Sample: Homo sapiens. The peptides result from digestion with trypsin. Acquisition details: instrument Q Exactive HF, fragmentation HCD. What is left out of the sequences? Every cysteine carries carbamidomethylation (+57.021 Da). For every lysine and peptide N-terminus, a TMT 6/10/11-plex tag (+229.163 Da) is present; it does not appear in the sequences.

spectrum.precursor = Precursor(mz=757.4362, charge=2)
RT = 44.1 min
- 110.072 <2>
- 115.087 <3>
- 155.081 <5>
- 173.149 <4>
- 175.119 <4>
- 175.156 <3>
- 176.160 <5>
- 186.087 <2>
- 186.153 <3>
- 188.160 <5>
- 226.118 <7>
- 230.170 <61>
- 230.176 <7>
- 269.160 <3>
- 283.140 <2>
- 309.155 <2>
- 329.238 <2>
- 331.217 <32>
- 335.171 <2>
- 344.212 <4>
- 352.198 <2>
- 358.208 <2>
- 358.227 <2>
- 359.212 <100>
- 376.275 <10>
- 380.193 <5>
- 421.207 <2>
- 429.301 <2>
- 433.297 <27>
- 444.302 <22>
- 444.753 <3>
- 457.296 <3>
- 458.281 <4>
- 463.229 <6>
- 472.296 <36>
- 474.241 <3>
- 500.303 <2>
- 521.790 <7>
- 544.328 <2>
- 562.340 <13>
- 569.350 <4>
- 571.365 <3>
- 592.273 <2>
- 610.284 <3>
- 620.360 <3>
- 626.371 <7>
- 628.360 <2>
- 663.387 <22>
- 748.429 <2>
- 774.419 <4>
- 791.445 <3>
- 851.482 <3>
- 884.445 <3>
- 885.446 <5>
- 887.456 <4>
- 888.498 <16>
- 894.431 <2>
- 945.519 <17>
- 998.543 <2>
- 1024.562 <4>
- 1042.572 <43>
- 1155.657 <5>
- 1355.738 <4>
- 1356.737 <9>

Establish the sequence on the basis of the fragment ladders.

For precursor m/z 757.4362 and charge 2+: neutral mass 1512.858 Da.

y series, reading in from the C-terminus, initial value water plus a proton (19.018):
y1 376.275: +357.257 = K(+229.16)
y2 433.297: +57.022 = G
y3 562.340: +129.043 = E
y4 663.387: +101.047 = T
y5 791.445: +128.058 = Q
y6 888.498: +97.053 = P
y7 945.519: +57.021 = G
y8 1042.572: +97.053 = P
y9 1155.657: +113.085 = L/I
Between the last y ion and the whole peptide (MH+): 358.21 = E with the terminal +229.16

From the N-terminus, the b series, with one proton (1.007) as its origin:
b1 359.212: +358.205 = E with the terminal +229.16
b2 472.296: +113.084 = L/I
b3 569.350: +97.054 = P
b4 626.371: +57.021 = G
b6 851.482: +225.111 = tentatively P + Q, order unknown

Sequence matched: ELPGPQTEGK (theoretical mass 1512.855 Da). Telling L from I takes more than these masses.

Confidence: 99%
Ion assignments: 155.081 [PG internal], 226.118 [PQ internal], 230.170 [intact tag], 283.140 [GPQ internal], 331.217 [a1+], 359.212 [b1+], 376.275 [y1+], 380.193 [PGPQ internal], 433.297 [y2+], 444.302 [a2+], 444.753 [y6++], 472.296 [b2+], 521.790 [y8++], 544.328 [y3-H2O+], 562.340 [y3+], 569.350 [b3+], 610.284 [PGPQTE internal], 626.371 [b4+], 663.387 [y4+], 748.429 [precursor-H2O++], 774.419 [y5-NH3+], 791.445 [y5+], 851.482 [b6+], 888.498 [y6+], 945.519 [y7+], 1024.562 [y8-H2O+], 1042.572 [y8+], 1155.657 [y9+]